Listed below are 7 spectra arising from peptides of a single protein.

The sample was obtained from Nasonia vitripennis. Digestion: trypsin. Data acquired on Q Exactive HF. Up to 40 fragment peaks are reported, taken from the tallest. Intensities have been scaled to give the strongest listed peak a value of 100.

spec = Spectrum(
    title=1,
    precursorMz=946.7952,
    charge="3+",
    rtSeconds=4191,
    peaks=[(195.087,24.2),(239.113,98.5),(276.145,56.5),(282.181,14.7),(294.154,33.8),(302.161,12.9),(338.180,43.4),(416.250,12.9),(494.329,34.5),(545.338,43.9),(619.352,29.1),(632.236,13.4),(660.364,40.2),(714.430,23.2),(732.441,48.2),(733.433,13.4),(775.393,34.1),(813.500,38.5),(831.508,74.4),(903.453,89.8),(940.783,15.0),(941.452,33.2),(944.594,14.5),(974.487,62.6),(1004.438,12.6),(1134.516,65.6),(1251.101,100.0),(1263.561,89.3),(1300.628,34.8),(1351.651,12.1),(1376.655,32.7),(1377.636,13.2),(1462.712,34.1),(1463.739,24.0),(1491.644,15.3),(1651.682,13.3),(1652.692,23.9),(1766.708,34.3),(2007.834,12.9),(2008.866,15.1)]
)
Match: HTVPALLVLQDC[Carbamidomethyl]DIEC[Carbamidomethyl]AGADDEKLR 99%
Assigned peaks:
* 545.338 = y(4)
* 660.364 = y(5)
* 775.393 = y(6)
* 903.453 = y(8)
* 974.487 = y(9)
* 1134.516 = y(10)
* 1263.561 = y(11)
* 1376.655 = y(12)
* 1651.682 = y(14)
* 1766.708 = y(15)
* 1004.438 = y(17)^2+
* 1251.101 = y(22)^2+
* 1300.628 = y(23)^2+
* 239.113 = b(2)
* 338.180 = b(3)
* 619.352 = b(6)
* 732.441 = b(7)
* 831.508 = b(8)
* 416.250 = b(8)^2+
* 944.594 = b(9)
* 1462.712 = b(13)
* 714.430 = b(7)-H2O
* 813.500 = b(8)-H2O
* 940.783 = precursor-H2O^3+
* 282.181 = PAL internal
* 494.329 = PALLV internal
* 1652.692 = y(14) M+1

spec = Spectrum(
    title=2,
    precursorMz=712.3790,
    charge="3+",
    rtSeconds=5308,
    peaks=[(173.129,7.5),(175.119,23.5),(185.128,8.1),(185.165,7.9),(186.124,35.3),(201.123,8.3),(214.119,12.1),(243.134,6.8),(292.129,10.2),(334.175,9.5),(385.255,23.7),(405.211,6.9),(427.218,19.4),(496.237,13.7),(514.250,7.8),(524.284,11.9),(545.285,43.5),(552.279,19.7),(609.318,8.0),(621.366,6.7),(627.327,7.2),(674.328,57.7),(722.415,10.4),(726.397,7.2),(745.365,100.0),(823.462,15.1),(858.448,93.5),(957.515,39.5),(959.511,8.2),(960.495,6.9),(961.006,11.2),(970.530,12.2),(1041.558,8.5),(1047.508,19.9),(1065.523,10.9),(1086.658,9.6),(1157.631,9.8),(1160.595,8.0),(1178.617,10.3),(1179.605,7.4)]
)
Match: LGYAFPSLESLVLAEC[Carbamidomethyl]PIR 99%
Assigned peaks:
* 175.119 = y(1)
* 385.255 = y(3)
* 545.285 = y(4)
* 674.328 = y(5)
* 745.365 = y(6)
* 858.448 = y(7)
* 957.515 = y(8)
* 1157.631 = y(10)
* 334.175 = b(3)
* 405.211 = b(4)
* 552.279 = b(5)
* 1065.523 = b(10)
* 1178.617 = b(11)
* 1047.508 = b(10)-H2O
* 1160.595 = b(11)-H2O
* 524.284 = a(5)
* 173.129 = SL-CO internal
* 185.128 = LA internal
* 201.123 = SL internal
* 243.134 = LE internal
* 292.129 = GYA internal
* 427.218 = PSLE internal
* 514.250 = PSLES internal

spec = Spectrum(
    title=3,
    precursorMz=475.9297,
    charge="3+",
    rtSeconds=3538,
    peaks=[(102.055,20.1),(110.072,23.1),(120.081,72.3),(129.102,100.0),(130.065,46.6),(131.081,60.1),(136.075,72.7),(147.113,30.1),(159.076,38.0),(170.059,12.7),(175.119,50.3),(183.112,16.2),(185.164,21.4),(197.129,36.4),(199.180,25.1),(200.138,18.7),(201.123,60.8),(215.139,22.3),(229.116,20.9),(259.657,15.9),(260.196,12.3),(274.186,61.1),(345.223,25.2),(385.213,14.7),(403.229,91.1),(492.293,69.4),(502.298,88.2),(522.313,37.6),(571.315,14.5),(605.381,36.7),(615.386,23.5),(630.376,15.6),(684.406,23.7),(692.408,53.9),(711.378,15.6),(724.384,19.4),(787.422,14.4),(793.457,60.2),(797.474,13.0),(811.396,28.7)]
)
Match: VKFTYGDLVEVR 99%
Assigned peaks:
* 175.119 = y(1)
* 274.186 = y(2)
* 403.229 = y(3)
* 502.298 = y(4)
* 615.386 = y(5)
* 787.422 = y(7)
* 811.396 = b(7)
* 102.055 = imm(E)
* 120.081 = imm(F)
* 136.075 = imm(Y)

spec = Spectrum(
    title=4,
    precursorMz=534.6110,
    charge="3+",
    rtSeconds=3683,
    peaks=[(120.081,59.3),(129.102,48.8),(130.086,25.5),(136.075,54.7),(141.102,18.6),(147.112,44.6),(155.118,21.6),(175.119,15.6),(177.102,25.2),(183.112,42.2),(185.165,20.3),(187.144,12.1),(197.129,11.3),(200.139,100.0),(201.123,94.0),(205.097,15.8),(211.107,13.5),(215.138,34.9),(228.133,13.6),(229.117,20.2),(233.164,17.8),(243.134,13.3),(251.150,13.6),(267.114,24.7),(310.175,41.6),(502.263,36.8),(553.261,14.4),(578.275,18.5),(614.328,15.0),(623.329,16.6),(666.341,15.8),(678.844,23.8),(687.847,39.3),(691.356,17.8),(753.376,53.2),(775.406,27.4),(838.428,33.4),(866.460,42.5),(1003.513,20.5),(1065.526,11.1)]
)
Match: NLEELHLSLNEYK 99%
Assigned peaks:
* 147.112 = y(1)
* 310.175 = y(2)
* 553.261 = y(4)
* 666.341 = y(5)
* 753.376 = y(6)
* 866.460 = y(7)
* 1003.513 = y(8)
* 502.263 = y(8)^2+
* 623.329 = y(10)^2+
* 687.847 = y(11)^2+
* 228.133 = b(2)
* 129.102 = y(1)-H2O
* 130.086 = y(1)-NH3
* 678.844 = y(11)-H2O^2+
* 211.107 = b(2)-NH3
* 200.139 = a(2)
* 183.112 = LS-H2O internal
* 201.123 = LS internal
* 215.138 = LE-CO internal
* 243.134 = LE internal
* 251.150 = LH internal
* 136.075 = imm(Y)

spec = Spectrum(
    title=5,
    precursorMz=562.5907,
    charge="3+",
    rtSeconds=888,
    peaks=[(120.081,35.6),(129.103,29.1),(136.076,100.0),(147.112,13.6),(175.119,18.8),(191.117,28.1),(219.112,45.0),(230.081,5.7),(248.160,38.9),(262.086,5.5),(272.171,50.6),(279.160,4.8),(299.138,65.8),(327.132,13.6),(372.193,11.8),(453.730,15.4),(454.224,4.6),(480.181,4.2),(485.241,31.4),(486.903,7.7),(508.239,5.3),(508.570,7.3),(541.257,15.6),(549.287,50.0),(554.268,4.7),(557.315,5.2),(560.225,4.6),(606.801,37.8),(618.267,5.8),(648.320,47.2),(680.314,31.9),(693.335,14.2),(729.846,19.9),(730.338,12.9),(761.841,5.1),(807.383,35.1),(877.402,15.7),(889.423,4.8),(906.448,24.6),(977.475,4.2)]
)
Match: YYM[Oxidation]DKPEADRPER 99%
Assigned peaks:
* 175.119 = y(1)
* 557.315 = y(4)
* 279.160 = y(4)^2+
* 372.193 = y(6)^2+
* 485.241 = y(8)^2+
* 549.287 = y(9)^2+
* 606.801 = y(10)^2+
* 680.314 = y(11)^2+
* 761.841 = y(12)^2+
* 508.239 = y(12)^3+
* 327.132 = b(2)
* 648.320 = y(11)-CH4SO^2+
* 729.846 = y(12)-CH4SO^2+
* 299.138 = a(2)
* 541.257 = precursor-CH4SO^3+
* 136.076 = imm(Y)
* 508.570 = y(12)^3+ M+1
Probable co-eluting peptide: FAVNSDKDTK, 2+, precursor 562.78. Ions: y(1) 147.112, b(2) 219.112, y(2) 248.160, y(6) 693.335, y(7) 807.383, b(8) 877.402, y(8) 906.448

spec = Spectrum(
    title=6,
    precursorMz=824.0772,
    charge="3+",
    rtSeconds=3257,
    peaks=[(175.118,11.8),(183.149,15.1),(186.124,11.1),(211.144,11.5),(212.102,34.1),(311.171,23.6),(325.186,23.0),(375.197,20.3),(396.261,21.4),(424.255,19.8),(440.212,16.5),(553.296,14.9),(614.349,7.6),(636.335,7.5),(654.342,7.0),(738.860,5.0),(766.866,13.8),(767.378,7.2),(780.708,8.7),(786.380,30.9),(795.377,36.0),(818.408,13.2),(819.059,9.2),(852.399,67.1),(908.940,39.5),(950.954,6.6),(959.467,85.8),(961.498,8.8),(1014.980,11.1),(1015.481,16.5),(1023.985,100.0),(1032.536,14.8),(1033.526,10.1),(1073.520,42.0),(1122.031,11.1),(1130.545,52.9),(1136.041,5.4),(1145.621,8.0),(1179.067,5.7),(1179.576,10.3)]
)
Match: LPNVETLNGGGVISSQEREDAER 99%
Assigned peaks:
* 175.118 = y(1)
* 375.197 = y(3)
* 766.866 = y(14)^2+
* 795.377 = y(15)^2+
* 852.399 = y(16)^2+
* 908.940 = y(17)^2+
* 959.467 = y(18)^2+
* 1023.985 = y(19)^2+
* 1073.520 = y(20)^2+
* 1130.545 = y(21)^2+
* 1179.067 = y(22)^2+
* 786.380 = y(22)^3+
* 211.144 = b(2)
* 325.186 = b(3)
* 424.255 = b(4)
* 553.296 = b(5)
* 654.342 = b(6)
* 950.954 = y(18)-NH3^2+
* 1014.980 = y(19)-H2O^2+
* 1015.481 = y(19)-NH3^2+
* 1122.031 = y(21)-NH3^2+
* 636.335 = b(6)-H2O
* 183.149 = a(2)
* 396.261 = a(4)
* 212.102 = PN internal
* 311.171 = PNV internal
* 440.212 = PNVE internal
* 1179.576 = y(22)^2+ M+1

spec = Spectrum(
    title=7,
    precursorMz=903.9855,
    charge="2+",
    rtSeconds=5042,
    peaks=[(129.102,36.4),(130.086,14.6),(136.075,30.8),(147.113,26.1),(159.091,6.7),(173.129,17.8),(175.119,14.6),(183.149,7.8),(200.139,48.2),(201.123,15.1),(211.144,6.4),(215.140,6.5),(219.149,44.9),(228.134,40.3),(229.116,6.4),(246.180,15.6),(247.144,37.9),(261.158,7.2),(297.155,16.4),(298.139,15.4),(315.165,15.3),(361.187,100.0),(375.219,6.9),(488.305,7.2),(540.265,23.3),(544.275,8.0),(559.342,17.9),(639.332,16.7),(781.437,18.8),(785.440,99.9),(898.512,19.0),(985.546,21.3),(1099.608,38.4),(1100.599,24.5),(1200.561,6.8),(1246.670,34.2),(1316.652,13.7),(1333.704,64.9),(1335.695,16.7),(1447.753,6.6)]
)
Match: FVNLSFNSLPEALEVK 99%
Assigned peaks:
* 147.113 = y(1)
* 246.180 = y(2)
* 375.219 = y(3)
* 488.305 = y(4)
* 559.342 = y(5)
* 785.440 = y(7)
* 898.512 = y(8)
* 985.546 = y(9)
* 1099.608 = y(10)
* 1246.670 = y(11)
* 1333.704 = y(12)
* 247.144 = b(2)
* 361.187 = b(3)
* 129.102 = y(1)-H2O
* 130.086 = y(1)-NH3
* 1316.652 = y(12)-NH3
* 544.275 = b(5)-NH3
* 219.149 = a(2)
* 173.129 = LS-CO internal
* 183.149 = LP-CO internal
* 200.139 = NL-CO internal
* 201.123 = LS internal
* 211.144 = LP internal
* 228.134 = NL internal
* 297.155 = NLS-H2O internal
* 298.139 = PEA internal
* 315.165 = NLS internal
* 540.265 = PEALE internal
* 639.332 = PEALEV internal

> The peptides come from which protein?
Ubiquitin-like domain-containing protein (A0A7M7T9E3).

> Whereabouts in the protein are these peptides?
HTVPALLVLQDCDIECAGADDEKLR (58-82), FVNLSFNSLPEALEVK (116-131), NLEELHLSLNEYK (162-174), LGYAFPSLESLVLAECPIR (209-227), LPNVETLNGGGVISSQEREDAER (358-380), YYMDKPEADRPER (385-397), VKFTYGDLVEVR (424-435).

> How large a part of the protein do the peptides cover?
23% coverage, from 121 of 530 residues.